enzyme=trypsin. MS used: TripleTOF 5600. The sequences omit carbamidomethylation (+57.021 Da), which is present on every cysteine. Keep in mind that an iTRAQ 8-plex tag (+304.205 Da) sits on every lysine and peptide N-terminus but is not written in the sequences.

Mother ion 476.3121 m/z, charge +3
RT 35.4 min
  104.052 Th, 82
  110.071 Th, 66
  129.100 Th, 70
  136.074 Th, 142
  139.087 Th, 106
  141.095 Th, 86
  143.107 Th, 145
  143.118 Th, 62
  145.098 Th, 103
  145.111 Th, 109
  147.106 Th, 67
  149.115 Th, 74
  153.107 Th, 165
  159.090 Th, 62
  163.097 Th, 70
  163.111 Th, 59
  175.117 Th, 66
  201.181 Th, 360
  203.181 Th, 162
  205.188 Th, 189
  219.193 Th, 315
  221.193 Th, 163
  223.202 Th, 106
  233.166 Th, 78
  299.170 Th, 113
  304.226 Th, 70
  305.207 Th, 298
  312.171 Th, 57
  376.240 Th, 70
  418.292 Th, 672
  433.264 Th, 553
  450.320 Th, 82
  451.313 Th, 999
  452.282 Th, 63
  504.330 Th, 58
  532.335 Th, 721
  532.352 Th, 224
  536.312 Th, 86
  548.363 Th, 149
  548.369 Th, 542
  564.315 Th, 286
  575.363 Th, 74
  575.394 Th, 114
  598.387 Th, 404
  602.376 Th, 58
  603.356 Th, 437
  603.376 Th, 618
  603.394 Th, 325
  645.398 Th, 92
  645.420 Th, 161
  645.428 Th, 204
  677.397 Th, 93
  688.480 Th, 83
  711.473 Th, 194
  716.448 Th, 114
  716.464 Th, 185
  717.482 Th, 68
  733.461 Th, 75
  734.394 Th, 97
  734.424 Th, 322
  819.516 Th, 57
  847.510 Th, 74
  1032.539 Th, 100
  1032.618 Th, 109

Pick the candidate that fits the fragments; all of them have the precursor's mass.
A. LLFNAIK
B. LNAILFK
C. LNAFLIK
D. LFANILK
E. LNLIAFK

Option: B; peptide: LNAILFK. Compare the matched b and y ions: 2 for A, 7 for B, 4 for C, 2 for D and 5 for E.

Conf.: 99%
Explained peaks:
299.170 internal NAI
418.292 b1
451.313 y1
532.335 b2
598.387 y2
603.376 b3
711.473 y3
716.464 b4